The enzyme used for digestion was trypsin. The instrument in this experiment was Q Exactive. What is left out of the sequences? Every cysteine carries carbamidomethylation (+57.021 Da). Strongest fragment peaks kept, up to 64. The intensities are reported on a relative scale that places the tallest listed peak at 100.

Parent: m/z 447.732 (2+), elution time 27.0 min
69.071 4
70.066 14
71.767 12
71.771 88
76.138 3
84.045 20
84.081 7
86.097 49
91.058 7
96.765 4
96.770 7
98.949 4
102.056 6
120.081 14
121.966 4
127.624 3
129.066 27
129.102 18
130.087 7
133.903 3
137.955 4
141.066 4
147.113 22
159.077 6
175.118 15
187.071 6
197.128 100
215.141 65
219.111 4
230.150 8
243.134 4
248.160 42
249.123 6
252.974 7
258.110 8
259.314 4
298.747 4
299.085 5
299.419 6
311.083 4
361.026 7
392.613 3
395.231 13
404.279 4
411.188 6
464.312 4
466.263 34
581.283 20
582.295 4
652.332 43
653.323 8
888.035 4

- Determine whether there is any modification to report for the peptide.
  No reportable modification.

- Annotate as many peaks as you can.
  147.11 = y1+ +K, 248.16 = y2+ +T, 395.23 = y3+ +F, 466.26 = y4+ +A, 581.28 = y5+ +D, 652.33 = y6+ +A, 243.13 = b2+ +EI, 129.10 = y1-H2O+, 130.09 = y1-NH3+, 230.15 = y2-H2O+, 411.19 = b4-H2O+, 102.06 = a1+, 215.14 = a2+, 159.08 = internal-AD-CO, 187.07 = internal-AD, 219.11 = internal-AF, 249.12 = internal-FT, 258.11 = internal-ADA, 84.05 = imm. E-H2O, 84.08 = imm. K-NH3, 86.10 = imm. L/I, 120.08 = imm. F

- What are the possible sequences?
  EIADAFTK
ID confidence: 0.99